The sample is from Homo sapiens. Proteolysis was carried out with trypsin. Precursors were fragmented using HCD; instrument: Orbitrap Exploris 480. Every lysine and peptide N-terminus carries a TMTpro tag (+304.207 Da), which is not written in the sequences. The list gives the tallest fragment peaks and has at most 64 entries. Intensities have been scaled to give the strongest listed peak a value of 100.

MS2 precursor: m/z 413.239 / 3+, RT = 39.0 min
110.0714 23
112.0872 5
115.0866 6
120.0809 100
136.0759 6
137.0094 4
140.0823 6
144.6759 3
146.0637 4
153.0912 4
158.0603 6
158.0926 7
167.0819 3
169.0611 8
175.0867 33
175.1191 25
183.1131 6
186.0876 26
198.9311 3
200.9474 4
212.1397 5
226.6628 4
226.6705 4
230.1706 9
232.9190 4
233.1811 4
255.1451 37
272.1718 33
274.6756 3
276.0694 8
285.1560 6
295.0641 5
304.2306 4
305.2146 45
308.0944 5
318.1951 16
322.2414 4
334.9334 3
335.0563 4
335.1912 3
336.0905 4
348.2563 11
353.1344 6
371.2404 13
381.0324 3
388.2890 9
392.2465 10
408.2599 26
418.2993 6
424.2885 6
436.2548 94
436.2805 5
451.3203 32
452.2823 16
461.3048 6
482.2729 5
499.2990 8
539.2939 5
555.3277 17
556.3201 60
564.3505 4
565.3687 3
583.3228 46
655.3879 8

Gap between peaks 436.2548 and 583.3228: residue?
The peaks are 147.0680 apart, matching phenylalanine (F) with residue mass 147.0684.

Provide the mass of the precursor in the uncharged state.
It comes to 1236.695 Da, via (m/z − 1.00728) × 3.

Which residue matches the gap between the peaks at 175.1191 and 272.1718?
Gap of 97.0527 observed, consistent with residue mass 97.0528 for proline (P).

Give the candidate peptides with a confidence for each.
MFVGQVPR
Conf.: 99%
Lower-ranked matches: none

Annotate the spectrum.
175.1191 → y1
272.1718 → y2
371.2404 → y3
499.2990 → y4
556.3201 → y5
655.3879 → y6
436.2548 → b1
583.3228 → b2
158.0926 → y1-NH3
255.1451 → y2-NH3
482.2729 → y4-NH3
539.2939 → y5-NH3
408.2599 → a1
555.3277 → a2
186.0876 → internal-GQ
285.1560 → internal-VGQ
112.0872 → imm R-NH3
120.0809 → imm F
305.2146 → whole tag

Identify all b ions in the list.
b1 and b2.